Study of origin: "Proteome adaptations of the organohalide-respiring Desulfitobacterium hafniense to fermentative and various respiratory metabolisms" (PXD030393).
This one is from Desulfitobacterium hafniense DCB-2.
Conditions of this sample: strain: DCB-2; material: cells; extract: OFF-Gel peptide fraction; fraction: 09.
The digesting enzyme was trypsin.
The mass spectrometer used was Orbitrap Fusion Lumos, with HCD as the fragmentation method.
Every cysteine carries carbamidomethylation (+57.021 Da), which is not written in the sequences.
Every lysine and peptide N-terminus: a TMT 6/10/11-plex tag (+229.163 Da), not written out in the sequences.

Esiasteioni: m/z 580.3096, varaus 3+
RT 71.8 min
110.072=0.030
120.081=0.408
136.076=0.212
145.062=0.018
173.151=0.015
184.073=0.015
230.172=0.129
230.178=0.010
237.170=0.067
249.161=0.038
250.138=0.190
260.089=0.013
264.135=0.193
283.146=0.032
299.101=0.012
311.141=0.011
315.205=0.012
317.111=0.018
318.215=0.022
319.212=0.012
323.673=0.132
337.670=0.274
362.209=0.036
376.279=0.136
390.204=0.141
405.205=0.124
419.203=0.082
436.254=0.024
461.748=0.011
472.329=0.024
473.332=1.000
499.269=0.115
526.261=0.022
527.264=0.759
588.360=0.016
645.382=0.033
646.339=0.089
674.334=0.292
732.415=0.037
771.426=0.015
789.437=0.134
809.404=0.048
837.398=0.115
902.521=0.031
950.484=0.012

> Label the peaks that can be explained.
376.279,y1
473.332,y2
237.170,y2^2
588.360,y3
645.382,y4
732.415,y5
789.437,y6
902.521,y7
390.204,b1
527.264,b2
264.135,b2^2
674.334,b3
337.670,b3^2
837.398,b4
419.203,b4^2
950.484,b5
771.426,y6-H2O
362.209,a1
499.269,a2
646.339,a3
809.404,a4
145.062,internal GS
260.089,internal SGD
283.146,internal FY-CO
311.141,internal FY
317.111,internal GSGD
110.072,imm. H
120.081,imm. F
136.076,imm. Y
230.172,cleaved tag

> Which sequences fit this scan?
CHFYIGSGDPK
Estimated probability: 0.99
Could also be: none

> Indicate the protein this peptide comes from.
4Fe-4S ferredoxin, iron-sulfur binding (Dhaf_0257, B8G0Q6), residues 106 to 116.

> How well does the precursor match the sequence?
By calculation the m/z is 580.3044, which means an error of +8.9 ppm.